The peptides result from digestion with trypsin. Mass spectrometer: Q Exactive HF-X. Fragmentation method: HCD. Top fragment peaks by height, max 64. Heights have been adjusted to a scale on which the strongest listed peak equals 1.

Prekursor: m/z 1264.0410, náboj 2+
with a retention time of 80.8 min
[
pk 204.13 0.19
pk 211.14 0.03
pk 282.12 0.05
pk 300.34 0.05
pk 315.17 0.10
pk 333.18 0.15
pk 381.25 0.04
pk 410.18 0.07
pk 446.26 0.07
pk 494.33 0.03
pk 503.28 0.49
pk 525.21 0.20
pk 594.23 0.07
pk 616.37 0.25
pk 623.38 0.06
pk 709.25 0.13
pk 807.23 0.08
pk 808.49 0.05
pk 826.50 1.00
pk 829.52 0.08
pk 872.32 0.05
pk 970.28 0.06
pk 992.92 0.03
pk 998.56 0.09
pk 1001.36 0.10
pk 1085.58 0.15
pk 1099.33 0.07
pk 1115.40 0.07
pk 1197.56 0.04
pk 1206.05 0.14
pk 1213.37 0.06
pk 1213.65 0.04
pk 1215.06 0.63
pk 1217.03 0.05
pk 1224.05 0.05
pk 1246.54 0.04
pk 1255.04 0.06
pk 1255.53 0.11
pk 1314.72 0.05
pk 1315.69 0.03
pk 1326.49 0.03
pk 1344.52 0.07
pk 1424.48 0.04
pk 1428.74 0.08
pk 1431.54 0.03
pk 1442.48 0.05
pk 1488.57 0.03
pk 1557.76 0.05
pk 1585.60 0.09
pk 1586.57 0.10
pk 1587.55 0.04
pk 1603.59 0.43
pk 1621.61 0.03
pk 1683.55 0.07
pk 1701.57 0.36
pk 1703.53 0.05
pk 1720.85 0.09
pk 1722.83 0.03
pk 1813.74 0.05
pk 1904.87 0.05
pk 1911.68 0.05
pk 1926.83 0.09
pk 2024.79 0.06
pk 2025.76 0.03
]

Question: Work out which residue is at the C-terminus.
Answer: It is lysine (K).

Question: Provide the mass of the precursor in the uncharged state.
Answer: Multiplying (m/z − 1.00728) by 2 gives a neutral mass of 2526.067 Da.

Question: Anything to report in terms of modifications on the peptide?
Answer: Reportable modification: yes; phosphorylation on S7.

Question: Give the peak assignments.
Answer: y2 = 204.13 | internal PL = 211.14 | b3 = 282.12 | y3-H2O = 315.17 | y3 = 333.18 | internal PLLG = 381.25 | b5 = 410.18 | y4 = 446.26 | internal PLLGL = 494.33 | y5 = 503.28 | b6 = 525.21 | b7-H3PO4 = 594.23 | y6 = 616.37 | internal PLLGLE = 623.38 | b8-H3PO4 = 709.25 | b8 = 807.23 | y8-H2O = 808.49 | y8 = 826.50 | b9-H3PO4 = 872.32 | b9 = 970.28 | y18-H2O²⁺ = 992.92 | y10 = 998.56 | b10-H3PO4 = 1001.36 | y11 = 1085.58 | b10 = 1099.33 | b11-H3PO4 = 1115.40 | b11 = 1213.37 | y12 = 1213.65 | precursor-H3PO4²⁺ = 1215.06 | precursor-H2O²⁺ = 1255.04 | precursor-NH3²⁺ = 1255.53 | b13-H3PO4 = 1344.52 | b13-H2O = 1424.48 | y14 = 1428.74 | b14-H3PO4 = 1431.54 | b13 = 1442.48 | b15-H3PO4 = 1488.57 | y15 = 1557.76 | b16-H3PO4 = 1603.59 | b16-H2O = 1683.55 | b16 = 1701.57 | y16 = 1720.85 | b18-H3PO4 = 1813.74 | y18-H3PO4 = 1904.87 | b18 = 1911.68 | b19-H3PO4 = 1926.83 | b19 = 2024.79

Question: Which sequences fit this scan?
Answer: HGSGADS[+79.9663]DYENTQSGDPLLGLEGK [99%]